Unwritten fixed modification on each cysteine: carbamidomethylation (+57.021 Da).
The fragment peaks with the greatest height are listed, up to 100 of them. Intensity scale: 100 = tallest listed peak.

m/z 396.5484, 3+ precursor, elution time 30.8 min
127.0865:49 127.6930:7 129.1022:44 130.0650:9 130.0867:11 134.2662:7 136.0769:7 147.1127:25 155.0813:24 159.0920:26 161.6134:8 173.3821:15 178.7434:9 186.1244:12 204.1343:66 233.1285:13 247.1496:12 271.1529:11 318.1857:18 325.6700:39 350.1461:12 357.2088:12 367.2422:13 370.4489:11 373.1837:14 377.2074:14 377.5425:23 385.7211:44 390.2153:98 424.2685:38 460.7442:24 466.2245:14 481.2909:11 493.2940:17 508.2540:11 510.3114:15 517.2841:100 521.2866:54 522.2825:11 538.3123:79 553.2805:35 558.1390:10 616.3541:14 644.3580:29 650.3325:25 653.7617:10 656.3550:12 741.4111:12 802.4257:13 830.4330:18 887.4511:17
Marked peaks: 517.28 is y8++, 390.22 is y3, 538.31 is b5, 204.13 is y2, 521.29 is b5-NH3, 127.09 is a2, 129.10 is y1-H2O, 325.67 is y5++, 424.27 is b4, 553.28 is y4, 159.09 is Imm-W, 147.11 is y1, 650.33 is y5, 460.74 is y7++, 155.08 is b2, 377.54 is y9+++, 318.19 is b6++, 741.41 is int(PLRNPY), 186.12 is y2-H2O, 271.15 is int(RN), 481.29 is int(PLRN), 130.09 is y1-NH3, 136.08 is Imm-Y
Plausible peptides:
* GPLRNPYWGK - secure, 99%
Modifications: none | Theoretical neutral mass: 1186.6247 Da | Error: -1.1 ppm | Intensity explained: 68% | Bond coverage: 9 of 9 | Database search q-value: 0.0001 | Species: Ferrimicrobium acidiphilum | Specificity: one end was not made by the enzyme

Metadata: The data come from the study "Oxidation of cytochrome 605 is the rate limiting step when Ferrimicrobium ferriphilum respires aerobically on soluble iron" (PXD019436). The sample originates from Ferrimicrobium acidiphilum DSM 19497. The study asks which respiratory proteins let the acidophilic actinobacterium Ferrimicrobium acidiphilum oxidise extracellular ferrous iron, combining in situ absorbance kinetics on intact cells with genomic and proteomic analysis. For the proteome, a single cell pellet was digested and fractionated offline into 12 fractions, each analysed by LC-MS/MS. Recorded for this sample: strain: DSM 19497; material: cells. Digestion protease: trypsin. MS2 spectra: HCD, acquired on Orbitrap Fusion.